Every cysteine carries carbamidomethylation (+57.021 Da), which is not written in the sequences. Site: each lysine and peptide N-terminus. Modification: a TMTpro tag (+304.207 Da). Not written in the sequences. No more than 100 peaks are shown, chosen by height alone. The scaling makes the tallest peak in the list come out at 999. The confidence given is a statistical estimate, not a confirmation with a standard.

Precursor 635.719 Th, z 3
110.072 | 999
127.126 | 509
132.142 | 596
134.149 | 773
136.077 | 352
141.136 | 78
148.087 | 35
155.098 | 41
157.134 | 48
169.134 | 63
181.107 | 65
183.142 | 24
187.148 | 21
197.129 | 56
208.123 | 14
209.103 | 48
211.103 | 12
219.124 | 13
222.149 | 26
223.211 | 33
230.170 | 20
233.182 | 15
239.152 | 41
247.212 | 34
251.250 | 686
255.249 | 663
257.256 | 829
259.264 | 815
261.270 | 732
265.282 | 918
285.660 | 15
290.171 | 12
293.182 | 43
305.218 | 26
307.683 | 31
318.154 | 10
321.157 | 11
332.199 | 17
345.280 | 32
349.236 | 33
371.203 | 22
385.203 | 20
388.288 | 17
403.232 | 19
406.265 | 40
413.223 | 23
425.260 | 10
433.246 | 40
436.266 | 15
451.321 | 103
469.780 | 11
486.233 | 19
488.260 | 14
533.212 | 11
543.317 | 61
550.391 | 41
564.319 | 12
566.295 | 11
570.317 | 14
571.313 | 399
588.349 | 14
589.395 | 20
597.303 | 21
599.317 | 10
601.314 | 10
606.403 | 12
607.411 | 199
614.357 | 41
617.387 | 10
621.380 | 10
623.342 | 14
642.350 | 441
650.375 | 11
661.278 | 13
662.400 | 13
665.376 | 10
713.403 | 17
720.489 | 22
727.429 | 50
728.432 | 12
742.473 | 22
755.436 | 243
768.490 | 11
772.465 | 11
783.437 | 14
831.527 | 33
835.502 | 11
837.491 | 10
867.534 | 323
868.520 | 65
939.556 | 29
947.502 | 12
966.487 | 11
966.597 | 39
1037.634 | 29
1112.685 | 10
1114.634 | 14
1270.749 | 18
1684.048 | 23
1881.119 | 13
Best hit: EHALLAYT[-18.0106]LGVK [0.90]
Modified residues: dehydration on T8; Elemental formula: C77[13C]14H147N17[15N]4O22; Theoretical neutral mass: 1904.1381 Da; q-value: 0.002; Precursor neutral mass: 1904.135 Da
Peak assignments:
ion	m/z
immonium H	110.072
reporter	134.149
reporter	132.142
reporter	127.126
b3	642.350
b2	571.313
immonium Y	136.077
b4	755.436
y3	607.411
y1	451.321
b5	868.520
a2	543.317
y2	550.391
a3	614.357
a1	406.265
y6	966.597
y7	1037.634
b6	939.556
y4	720.489
y3-H2O	589.395

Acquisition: The sample was sourced from Cricetulus griseus. Recorded for this sample: run type: fraction series; strain: CHO-K1 GS; material: cells; extract: tryptic peptides, high pH reversed-phase fraction; fraction: fraction 4. The proteins were cleaved with trypsin. Instrument: timsTOF Pro.